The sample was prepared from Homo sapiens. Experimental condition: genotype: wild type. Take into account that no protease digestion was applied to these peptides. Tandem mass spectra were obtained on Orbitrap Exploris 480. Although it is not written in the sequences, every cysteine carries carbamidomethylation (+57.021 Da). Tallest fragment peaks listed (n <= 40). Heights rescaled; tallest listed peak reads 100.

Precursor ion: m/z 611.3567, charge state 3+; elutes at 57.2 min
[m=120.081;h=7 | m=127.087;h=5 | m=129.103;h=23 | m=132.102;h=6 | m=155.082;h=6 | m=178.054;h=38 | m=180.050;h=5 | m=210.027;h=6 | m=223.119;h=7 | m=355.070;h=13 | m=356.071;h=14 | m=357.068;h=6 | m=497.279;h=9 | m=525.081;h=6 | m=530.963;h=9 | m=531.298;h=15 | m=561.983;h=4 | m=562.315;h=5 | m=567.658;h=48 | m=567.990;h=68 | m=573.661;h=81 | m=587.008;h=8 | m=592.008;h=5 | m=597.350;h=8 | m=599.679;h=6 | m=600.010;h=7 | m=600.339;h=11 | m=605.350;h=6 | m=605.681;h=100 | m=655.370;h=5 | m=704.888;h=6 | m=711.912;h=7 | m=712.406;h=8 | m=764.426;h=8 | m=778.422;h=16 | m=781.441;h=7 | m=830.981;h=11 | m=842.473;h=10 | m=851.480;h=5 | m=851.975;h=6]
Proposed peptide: GPVRLCPGRIRYFKI [0.90]
Mass error: +4.3 ppm
Intensity explained: 31%
Backbone bonds with an ion: 5 of 14
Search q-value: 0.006
Source protein: Alpha-2-HS-glycoprotein (AHSG, P12763)
Position in protein: 345-359
Species: Bos taurus
Peak identities:
[m=120.081;h=7 <F immonium> | m=127.087;h=5 <a2+> | m=129.103;h=23 <?> | m=132.102;h=6 <y1+> | m=155.082;h=6 <b2+> | m=178.054;h=38 <?> | m=180.050;h=5 <?> | m=210.027;h=6 <?> | m=223.119;h=7 <?> | m=355.070;h=13 <?> | m=356.071;h=14 <?> | m=357.068;h=6 <?> | m=497.279;h=9 <b9++> | m=525.081;h=6 <?> | m=530.963;h=9 <?> | m=531.298;h=15 <?> | m=561.983;h=4 <?> | m=562.315;h=5 <?> | m=567.658;h=48 <?> | m=567.990;h=68 <?> | m=573.661;h=81 <?> | m=587.008;h=8 <?> | m=592.008;h=5 <?> | m=597.350;h=8 <?> | m=599.679;h=6 <?> | m=600.010;h=7 <?> | m=600.339;h=11 <?> | m=605.350;h=6 <precursor-H2O+++> | m=605.681;h=100 <precursor-NH3+++> | m=655.370;h=5 <y10++> | m=704.888;h=6 <b12-NH3++> | m=711.912;h=7 <y11++> | m=712.406;h=8 <?> | m=764.426;h=8 <?> | m=778.422;h=16 <b13-NH3++> | m=781.441;h=7 <?> | m=830.981;h=11 <y13-NH3++> | m=842.473;h=10 <b14-NH3++> | m=851.480;h=5 <?> | m=851.975;h=6 <?>]